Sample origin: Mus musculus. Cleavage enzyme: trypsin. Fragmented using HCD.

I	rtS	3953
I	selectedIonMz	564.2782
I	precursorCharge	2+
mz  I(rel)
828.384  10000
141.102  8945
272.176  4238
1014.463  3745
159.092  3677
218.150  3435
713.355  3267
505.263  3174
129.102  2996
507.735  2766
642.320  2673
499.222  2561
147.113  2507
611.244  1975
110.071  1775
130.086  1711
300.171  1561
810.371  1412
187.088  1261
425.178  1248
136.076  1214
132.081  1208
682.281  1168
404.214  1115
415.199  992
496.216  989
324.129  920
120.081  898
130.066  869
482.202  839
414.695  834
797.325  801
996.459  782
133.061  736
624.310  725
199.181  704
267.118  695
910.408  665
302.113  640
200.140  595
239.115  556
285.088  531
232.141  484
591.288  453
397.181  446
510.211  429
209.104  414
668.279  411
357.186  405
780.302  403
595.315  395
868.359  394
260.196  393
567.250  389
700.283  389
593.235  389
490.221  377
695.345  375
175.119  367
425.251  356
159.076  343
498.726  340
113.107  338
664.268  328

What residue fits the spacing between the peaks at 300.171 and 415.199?
Gap: 115.028 | Match: aspartate (D) | Residue mass: 115.027

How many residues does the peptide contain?
Peptide length = 10 residues.

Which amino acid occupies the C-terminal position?
Lysine, i.e. K.

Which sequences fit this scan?
IWDAHTGEAK (99%)

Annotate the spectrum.
110.07 is immonium H, 129.10 is y1-H2O, 130.09 is y1-NH3, 147.11 is y1, 159.08 is internal-TG, 159.09 is immonium W, 200.14 is y2-H2O, 209.10 is internal-AH, 218.15 is y2, 239.12 is internal-HT, 272.18 is a2, 300.17 is b2, 302.11 is internal-WD, 324.13 is internal-DAH, 357.19 is y7²⁺, 404.21 is y4, 414.70 is y8²⁺, 415.20 is b3, 425.18 is internal-DAHT, 498.73 is y9-H2O²⁺, 499.22 is y9-NH3²⁺, 505.26 is y5, 507.74 is y9²⁺, 510.21 is internal-WDAH, 624.31 is y6-H2O, 642.32 is y6, 695.35 is y7-H2O, 713.36 is y7, 810.37 is y8-H2O, 828.38 is y8, 910.41 is b8, 996.46 is y9-H2O, 1014.46 is y9

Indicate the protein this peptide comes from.
F-box-like/WD repeat-containing protein TBL1X (Tbl1x, Q9QXE7), residues 305 to 314 (not unique: other genes encoding it, 1).

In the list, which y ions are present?
y1, y2, y4, y5, y6, y7, y8 and y9.